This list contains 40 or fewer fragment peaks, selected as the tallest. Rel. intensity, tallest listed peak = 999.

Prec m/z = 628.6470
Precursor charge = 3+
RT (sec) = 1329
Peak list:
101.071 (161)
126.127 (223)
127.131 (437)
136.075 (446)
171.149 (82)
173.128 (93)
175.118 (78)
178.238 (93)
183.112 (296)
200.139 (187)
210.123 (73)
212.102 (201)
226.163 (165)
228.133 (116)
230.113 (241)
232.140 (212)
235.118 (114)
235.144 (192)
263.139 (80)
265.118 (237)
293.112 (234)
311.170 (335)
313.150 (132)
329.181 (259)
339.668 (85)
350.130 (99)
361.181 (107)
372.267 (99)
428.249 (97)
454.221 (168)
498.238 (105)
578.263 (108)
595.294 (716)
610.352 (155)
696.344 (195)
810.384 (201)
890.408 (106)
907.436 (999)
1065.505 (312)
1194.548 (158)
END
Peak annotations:
y1 +R	175.12
y2 +G	232.14
y3 +E	361.18
y4 +H	498.24
y5 +P	595.29
y6 +T	696.34
y7 +N	810.38
y8 +P	907.44
y8^2	454.22
y10 +GT	1065.51
y11 +E	1194.55
b3 +VTQ	329.18
b4 +V	428.25
y5-NH3	578.26
y6-H2O^2	339.67
y8-NH3	890.41
b2-H2O	183.11
b3-H2O	311.17
a2	173.13
int. QV-CO	200.14
int. PN	212.10
int. QV	228.13
int. TQ	230.11
int. PH	235.12
int. VY-CO	235.14
int. VY	263.14
int. YE-CO	265.12
int. YE	293.11
int. TPN	313.15
immonium Q	101.07
immonium Y	136.08
Suggested sequence: VTQVVYEGTPNTPHEGR
Confidence in the match: 99%
Alternative assignments: -
Elemental formula: C81H126N24O28
Theoretical neutral mass: 1882.9173 Da
Error: +1.0 ppm
Intensity explained: 83%
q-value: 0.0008
Organism: Actinosynnema pretiosum

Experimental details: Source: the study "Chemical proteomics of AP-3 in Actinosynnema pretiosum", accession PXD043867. Sampled organism(s): Actinosynnema pretiosum. The study asks which proteins of the ansamitocin P-3 (AP-3) producer Actinosynnema pretiosum bind its own product. Cell lysates were photo-crosslinked with an AP-3-derived diazirine-alkyne probe (QG-YNE) or a control probe lacking AP-3 (dead-YNE), enriched on streptavidin, and compared by TMT 2-plex in three assays with different UV exposure times. Sample conditions: strain: ATCC 31280; material: mycelium cell lysate; genotype: wild type; extract: photoaffinity probe pull-down, streptavidin enrichment; tmt mix: dead-YNE control probe (126) and QG-YNE AP-3 probe (127). Digested with trypsin. MS2 spectra: HCD, acquired on Orbitrap Fusion Lumos.